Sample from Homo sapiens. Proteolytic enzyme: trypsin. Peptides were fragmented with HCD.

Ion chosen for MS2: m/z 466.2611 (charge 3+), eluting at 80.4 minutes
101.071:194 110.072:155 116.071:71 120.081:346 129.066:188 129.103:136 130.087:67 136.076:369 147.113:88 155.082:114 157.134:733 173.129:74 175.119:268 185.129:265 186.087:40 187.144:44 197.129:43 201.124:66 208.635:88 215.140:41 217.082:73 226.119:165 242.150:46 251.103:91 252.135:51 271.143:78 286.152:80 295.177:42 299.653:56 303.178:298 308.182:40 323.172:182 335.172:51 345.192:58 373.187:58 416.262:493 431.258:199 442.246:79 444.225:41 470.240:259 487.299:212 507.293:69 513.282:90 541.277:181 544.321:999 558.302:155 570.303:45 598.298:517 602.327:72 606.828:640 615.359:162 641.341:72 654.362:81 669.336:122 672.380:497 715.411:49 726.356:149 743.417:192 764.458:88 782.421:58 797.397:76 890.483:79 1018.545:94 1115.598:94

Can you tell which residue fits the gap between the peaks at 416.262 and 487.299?
The residue mass of alanine (A) is 71.037, which matches the gap of 71.037.

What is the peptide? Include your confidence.
  ALPPGAFAGAGALQR | 99%

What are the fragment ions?
101.071 imm(Q), 120.081 imm(F), 129.066 int. GA, 155.082 int. PG, 157.134 a(2), 175.119 y(1), 185.129 b(2), 186.087 int. GAG, 208.635 y(3) 2+, 226.119 int. PGA, 242.150 int. LQ, 252.135 int. PPG, 286.152 y(2)-NH3, 303.178 y(2), 308.182 y(6) 2+, 323.172 int. PPGA, 373.187 int. PGAF, 416.262 y(3), 444.225 int. PGAFA, 470.240 int. PPGAF, 487.299 y(4), 507.293 b(6), 541.277 int. PPGAFA, 544.321 y(5), 558.302 y(12) 2+, 606.828 y(13) 2+, 615.359 y(6), 654.362 b(7), 672.380 y(7), 743.417 y(8), 782.421 b(9), 890.483 y(9), 1018.545 y(11), 1115.598 y(12)